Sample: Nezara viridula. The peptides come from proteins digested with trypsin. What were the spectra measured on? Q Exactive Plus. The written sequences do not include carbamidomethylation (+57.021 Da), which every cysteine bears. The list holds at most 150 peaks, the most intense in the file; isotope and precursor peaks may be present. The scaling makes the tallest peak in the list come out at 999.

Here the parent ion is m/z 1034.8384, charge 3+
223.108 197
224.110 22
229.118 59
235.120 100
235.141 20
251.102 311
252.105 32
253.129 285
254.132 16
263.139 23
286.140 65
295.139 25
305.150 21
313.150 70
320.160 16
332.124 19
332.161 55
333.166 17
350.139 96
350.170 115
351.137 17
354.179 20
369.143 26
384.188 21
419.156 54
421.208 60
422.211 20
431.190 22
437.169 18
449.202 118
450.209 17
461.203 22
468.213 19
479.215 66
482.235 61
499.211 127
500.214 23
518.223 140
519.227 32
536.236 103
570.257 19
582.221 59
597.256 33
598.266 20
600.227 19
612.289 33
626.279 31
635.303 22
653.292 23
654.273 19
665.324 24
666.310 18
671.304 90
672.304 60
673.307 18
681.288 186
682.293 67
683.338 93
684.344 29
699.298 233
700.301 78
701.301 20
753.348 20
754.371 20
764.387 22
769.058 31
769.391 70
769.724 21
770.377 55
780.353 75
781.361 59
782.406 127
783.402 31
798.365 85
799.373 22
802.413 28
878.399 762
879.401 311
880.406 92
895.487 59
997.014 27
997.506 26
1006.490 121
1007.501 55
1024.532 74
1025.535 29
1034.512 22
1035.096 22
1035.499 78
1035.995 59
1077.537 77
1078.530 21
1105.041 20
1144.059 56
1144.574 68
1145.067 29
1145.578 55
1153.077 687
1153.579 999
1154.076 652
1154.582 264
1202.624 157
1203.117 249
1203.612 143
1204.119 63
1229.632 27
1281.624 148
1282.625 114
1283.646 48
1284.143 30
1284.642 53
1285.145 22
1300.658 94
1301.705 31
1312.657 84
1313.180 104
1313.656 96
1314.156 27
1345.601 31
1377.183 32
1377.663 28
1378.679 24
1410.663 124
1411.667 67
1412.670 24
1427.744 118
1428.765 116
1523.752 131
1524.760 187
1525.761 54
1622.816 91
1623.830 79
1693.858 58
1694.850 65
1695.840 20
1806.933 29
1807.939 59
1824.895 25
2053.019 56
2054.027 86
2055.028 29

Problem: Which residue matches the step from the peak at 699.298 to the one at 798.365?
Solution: With a residue mass of 99.068, valine (V) matches the gap of 99.067.

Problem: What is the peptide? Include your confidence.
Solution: SYVEGYVPSQADLAVLEGFAKPPSDQTPH
ID confidence: almost certain

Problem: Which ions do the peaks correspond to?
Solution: 223.108: a2 | 224.110: a2 M+1 | 229.118: int. VE | 235.120: y2-H2O | 251.102: b2 | 252.105: b2 M+1 | 253.129: y2 | 254.132: y2 M+1 | 263.139: int. YV | 286.140: int. VEG | 295.139: int. PSQ-H2O | 313.150: int. PSQ | 320.160: int. GYV | 332.161: b3-H2O | 333.166: b3-H2O M+1 | 350.170: b3 | 354.179: y3 | 384.188: int. PSQA | 431.190: y8-NH3 2+ | 449.202: int. YVEG | 450.209: int. YVEG M+1 | 461.203: b4-H2O | 479.215: b4 | 482.235: y4 | 499.211: int. PSQAD | 500.214: int. PSQAD M+1 | 518.223: b5-H2O | 519.227: b5-H2O M+1 | 536.236: b5 | 597.256: y5 | 626.279: int. PPSDQT | 671.304: a6 | 672.304: a6 M+1 | 673.307: a6 M+2 | 681.288: b6-H2O | 682.293: b6-H2O M+1 | 699.298: b6 | 700.301: b6 M+1 | 701.301: b6 M+2 | 770.377: a7 | 780.353: b7-H2O | 781.361: b7-H2O M+1 | 798.365: b7 | 799.373: b7 M+1 | 878.399: y8 | 879.401: y8 M+1 | 880.406: y8 M+2 | 997.014: y19 2+ | 1006.490: y9 | 1007.501: y9 M+1 | 1077.537: y10 | 1144.059: y22-H2O 2+ | 1153.077: y22 2+ | 1153.579: y22 2+ M+1 | 1154.076: y22 2+ M+2 | 1154.582: y22 2+ M+3 | 1202.624: y23 2+ | 1203.117: y23 2+ M+1 | 1203.612: y23 2+ M+2 | 1204.119: y23 2+ M+3 | 1281.624: y12 | 1282.625: y12 M+1 | 1312.657: y25 2+ | 1377.183: y26 2+ | 1410.663: y13 | 1411.667: y13 M+1 | 1412.670: y13 M+2 | 1523.752: y14 | 1524.760: y14 M+1 | 1525.761: y14 M+2 | 1622.816: y15 | 1623.830: y15 M+1 | 1693.858: y16 | 1694.850: y16 M+1 | 1695.840: y16 M+2 | 1806.933: y17 | 1807.939: y17 M+1

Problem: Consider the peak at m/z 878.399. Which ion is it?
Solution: For m/z 878.399, the assignment is y8: the last 8 residues (PPSDQTPH), charge 1+.